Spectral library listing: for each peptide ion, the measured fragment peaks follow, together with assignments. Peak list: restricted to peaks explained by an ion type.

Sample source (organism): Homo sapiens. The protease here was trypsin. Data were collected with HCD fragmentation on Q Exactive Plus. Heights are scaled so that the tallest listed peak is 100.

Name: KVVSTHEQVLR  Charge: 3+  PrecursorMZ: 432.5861
    102.055 , 21.4 [imm(E)]
    110.072 , 100.0 [imm(H)]
    158.093 , 6.6 [y1-NH3]
    175.119 , 62.8 [y1]
    288.202 , 6.8 [y2]
    387.270 , 16.9 [y3]
    441.742 , 31.8 [y7^2]
    485.258 , 39.4 [y8^2]
    515.329 , 38.4 [y4]
    534.792 , 58.0 [y9^2]
    584.327 , 36.3 [y10^2]
    626.356 , 6.3 [y5-H2O]
    644.373 , 65.3 [y5]
    882.472 , 8.5 [y7]
    969.503 , 31.0 [y8]
Probability: 99%